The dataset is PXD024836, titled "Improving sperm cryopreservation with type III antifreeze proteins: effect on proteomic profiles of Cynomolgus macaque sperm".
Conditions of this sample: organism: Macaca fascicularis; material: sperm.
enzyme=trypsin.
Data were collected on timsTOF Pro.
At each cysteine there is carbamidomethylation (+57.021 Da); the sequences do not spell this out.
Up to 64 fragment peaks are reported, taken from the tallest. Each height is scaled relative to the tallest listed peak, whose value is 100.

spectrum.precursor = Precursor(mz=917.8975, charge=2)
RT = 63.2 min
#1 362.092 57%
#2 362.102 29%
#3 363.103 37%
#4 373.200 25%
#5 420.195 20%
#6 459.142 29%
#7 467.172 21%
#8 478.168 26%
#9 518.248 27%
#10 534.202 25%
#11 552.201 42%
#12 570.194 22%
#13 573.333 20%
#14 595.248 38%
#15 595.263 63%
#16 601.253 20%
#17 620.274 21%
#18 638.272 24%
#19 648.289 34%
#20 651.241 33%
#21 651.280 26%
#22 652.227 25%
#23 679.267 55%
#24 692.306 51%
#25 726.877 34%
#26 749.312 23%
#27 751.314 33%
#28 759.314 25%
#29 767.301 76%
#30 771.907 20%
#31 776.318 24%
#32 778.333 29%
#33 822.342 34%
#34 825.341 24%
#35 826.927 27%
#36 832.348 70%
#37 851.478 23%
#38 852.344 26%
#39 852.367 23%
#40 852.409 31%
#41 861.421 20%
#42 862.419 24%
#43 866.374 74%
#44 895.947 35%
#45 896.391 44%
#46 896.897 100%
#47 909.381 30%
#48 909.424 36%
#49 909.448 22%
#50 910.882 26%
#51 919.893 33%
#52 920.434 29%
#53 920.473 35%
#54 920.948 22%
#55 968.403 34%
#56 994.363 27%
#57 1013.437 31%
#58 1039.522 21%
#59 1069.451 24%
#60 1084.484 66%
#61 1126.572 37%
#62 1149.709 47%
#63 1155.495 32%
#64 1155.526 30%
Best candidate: GVM[+15.9949]DNFAAFVEK[+43.0058]CCK, very weak, 35% / anything else, moderate, 65%
Observed mass: 1833.780 Da
Fragment annotation: 467.172 is y3; 638.272 is y4; 749.312 is y5-H2O; 751.314 is b7; 822.342 is b8; 866.374 is y6; 909.381 is precursor-NH3^2; 1013.437 is y7; 1084.484 is y8; 1155.526 is y9